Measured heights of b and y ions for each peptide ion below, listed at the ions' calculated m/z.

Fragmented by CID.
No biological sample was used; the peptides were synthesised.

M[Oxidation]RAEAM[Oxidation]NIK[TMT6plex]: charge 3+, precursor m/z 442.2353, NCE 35
245.184   1 y(2)^2
302.205   4 y(3)^2
361.652   18 b(6)^2
375.181   9 b(3)
376.276   86 y(1)
411.241   7 y(5)^2
418.673   20 b(7)^2
475.215   100 b(8)^2
475.763   20 y(6)^2
489.360   6 y(2)
504.223   3 b(4)
575.261   7 b(5)
603.403   7 y(3)
722.296   4 b(6)
836.339   6 b(7)

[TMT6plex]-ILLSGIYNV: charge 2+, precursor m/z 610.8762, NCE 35
232.129   11 y(2)
343.254   3 b(1)
395.193   27 y(3)
456.338   6 b(2)
508.277   2 y(4)
565.298   4 y(5)
569.422   18 b(3)
652.330   7 y(6)
656.454   6 b(4)
713.476   10 b(5)
765.414   3 y(7)
826.560   100 b(6)
878.498   1 y(8)
989.623   39 b(7)
1103.666   3 b(8)

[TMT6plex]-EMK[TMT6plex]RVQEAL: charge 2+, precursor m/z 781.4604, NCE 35
359.213   6 b(1)
490.253   2 b(2)
502.310   11 b(4)^2
536.837   3 y(7)^2
551.844   6 b(5)^2
602.358   16 y(8)^2
615.873   21 b(6)^2
680.395   100 b(7)^2
715.410   30 y(6)
847.511   4 b(3)
1072.668   4 y(7)
1102.681   1 b(5)
1203.708   9 y(8)

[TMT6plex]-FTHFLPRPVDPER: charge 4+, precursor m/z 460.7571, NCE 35
175.119   6 y(1)
308.158   49 y(5)^2
322.510   1 y(8)^3
356.685   2 y(6)^2
360.205   1 y(9)^3
377.239   14 b(1)
381.710   62 b(4)^2
401.214   79 y(3)
434.735   5 y(7)^2
438.252   34 b(5)^2
442.262   2 b(9)^3
454.914   7 y(11)^3
478.286   17 b(2)
480.605   100 b(10)^3
483.262   93 y(8)^2
488.597   1 y(12)^3
512.956   2 b(11)^3
516.241   2 y(4)
539.804   47 y(9)^2
555.970   11 b(12)^3
564.829   27 b(7)^2
613.338   78 y(10)^2
615.310   29 y(5)
662.890   2 b(9)^2
681.867   1 y(11)^2
712.362   4 y(6)
720.404   6 b(10)^2
762.414   3 b(4)
768.930   1 b(11)^2

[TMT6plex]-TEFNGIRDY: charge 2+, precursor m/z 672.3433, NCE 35
297.108   3 y(2)
331.218   6 b(1)
442.717   1 y(7)^2
453.209   3 y(3)
460.260   19 b(2)
507.238   1 y(8)^2
524.293   32 b(7)^2
566.293   1 y(4)
581.806   100 b(8)^2
607.329   7 b(3)
623.315   6 y(5)
721.372   13 b(4)
737.358   6 y(6)
778.393   21 b(5)
884.426   22 y(7)
891.477   21 b(6)
1013.469   10 y(8)

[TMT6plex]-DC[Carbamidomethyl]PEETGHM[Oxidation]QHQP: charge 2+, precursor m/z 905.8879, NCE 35
345.197   4 b(1)
381.188   1 y(3)
505.228   1 b(2)
540.730   1 y(9)^2
715.798   4 b(10)^2
731.323   4 b(4)
784.327   16 b(11)^2
793.341   12 y(6)
848.356   100 b(12)^2
850.362   2 y(7)
860.366   5 b(5)
951.410   2 y(8)
961.413   2 b(6)
1018.435   2 b(7)
1155.494   4 b(8)
1302.529   2 b(9)
1306.548   1 y(11)
1430.588   2 b(10)
1466.579   2 y(12)

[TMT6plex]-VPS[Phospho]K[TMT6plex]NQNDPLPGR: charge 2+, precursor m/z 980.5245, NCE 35
329.239   8 b(1)
505.754   2 y(9)^2
539.330   100 y(5)
654.357   3 y(6)
759.890   2 b(9)^2
767.882   56 y(11)^2
768.400   15 y(7)
816.409   19 y(12)^2
864.958   6 b(11)^2
893.469   7 b(12)^2
896.458   7 y(8)
950.548   7 b(4)
1010.501   2 y(9)
1064.591   1 b(5)
1192.649   1 b(6)
1306.692   4 b(7)
1367.759   2 y(10)
1421.719   38 b(8)
1534.758   13 y(11)
1631.810   5 y(12)
1785.930   1 b(12)

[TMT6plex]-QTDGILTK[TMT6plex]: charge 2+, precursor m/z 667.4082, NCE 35
352.249   2 y(4)^2
358.229   12 b(1)
376.276   25 y(1)
459.276   10 b(2)
477.323   18 y(2)
488.797   2 y(7)^2
574.303   100 b(3)
590.407   35 y(3)
631.325   21 b(4)
703.492   5 y(4)
744.409   15 b(5)
760.513   86 y(5)
857.493   13 b(6)
875.540   12 y(6)
958.541   13 b(7)
976.588   27 y(7)

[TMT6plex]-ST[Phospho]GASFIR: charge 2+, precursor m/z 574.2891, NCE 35
175.119   4 y(1)
288.203   2 y(2)
317.202   2 b(1)
435.271   6 y(3)
498.216   24 b(2)
522.303   14 y(4)
555.238   2 b(3)
593.341   2 y(5)
626.275   11 b(4)
650.362   100 y(6)
713.307   1 b(5)
860.375   1 b(6)
973.459   7 b(7)

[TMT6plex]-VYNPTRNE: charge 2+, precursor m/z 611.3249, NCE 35
262.103   6 y(2)
329.239   61 b(1)
418.204   7 y(3)
480.777   87 b(6)^2
492.302   45 b(2)
519.252   3 y(4)
537.798   100 b(7)^2
606.345   42 b(3)
616.305   19 y(5)
703.398   5 b(4)
730.348   31 y(6)
804.445   30 b(5)
893.411   92 y(7)
960.546   1 b(6)

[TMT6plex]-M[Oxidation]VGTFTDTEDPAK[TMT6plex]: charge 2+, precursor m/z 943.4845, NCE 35
376.276   13 y(1)
377.206   3 b(1)
544.366   100 y(3)
659.393   5 y(4)
889.483   21 y(6)
997.486   13 b(7)
1004.510   3 y(7)
1105.557   5 y(8)
1227.576   3 b(9)
1252.626   3 y(9)
1342.603   53 b(10)
1410.695   5 y(11)
1509.763   3 y(12)
1510.693   3 b(12)